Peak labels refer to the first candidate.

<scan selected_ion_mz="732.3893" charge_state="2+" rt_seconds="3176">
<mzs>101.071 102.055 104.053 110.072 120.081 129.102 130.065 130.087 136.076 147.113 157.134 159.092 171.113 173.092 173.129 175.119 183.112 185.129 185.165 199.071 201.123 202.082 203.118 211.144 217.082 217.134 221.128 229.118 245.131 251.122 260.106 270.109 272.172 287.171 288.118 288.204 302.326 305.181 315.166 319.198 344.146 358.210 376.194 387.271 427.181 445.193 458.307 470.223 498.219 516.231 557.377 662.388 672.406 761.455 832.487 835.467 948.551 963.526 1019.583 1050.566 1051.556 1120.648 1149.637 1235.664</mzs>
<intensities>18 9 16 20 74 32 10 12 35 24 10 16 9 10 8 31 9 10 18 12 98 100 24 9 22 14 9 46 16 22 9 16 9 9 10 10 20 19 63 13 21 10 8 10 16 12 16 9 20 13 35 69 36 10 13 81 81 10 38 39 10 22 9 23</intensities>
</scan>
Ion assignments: 136.08 Imm-Y; 157.13 internal AL-CO; 171.11 internal VA; 173.09 internal TA; 175.12 y1; 185.13 internal AL; 199.07 internal DT-H2O; 201.12 a2; 217.08 internal DT; 229.12 b2; 270.11 internal DTA-H2O; 288.12 internal DTA; 288.20 y2; 344.15 b3; 387.27 y3; 427.18 b4-H2O; 445.19 b4; 458.31 y4; 498.22 b5-H2O; 516.23 b5; 557.38 y5; 672.41 y6; 835.47 y7; 948.55 y8; 1019.58 y9; 1235.66 y11
Best candidate: DLDTALYDVAVLR
Match probability: 0.99
Modified residues: none
Theoretical neutral mass: 1462.7668 Da
Precursor error: -1.9 ppm
Explained intensity: 47%
Backbone bonds with an ion: 11 of 12
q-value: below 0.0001
Residues whose order the peaks leave open: D1-L2

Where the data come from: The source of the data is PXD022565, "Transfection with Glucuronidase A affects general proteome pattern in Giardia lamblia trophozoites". The sample was obtained from Giardia duodenalis assemblage B. The sample: strain: WBC6; material: trophozoites; genotype: wild type (untransfected); medium: modified TYI-S-33. Protease for the digest: trypsin. Data were collected with HCD fragmentation on Q Exactive HF.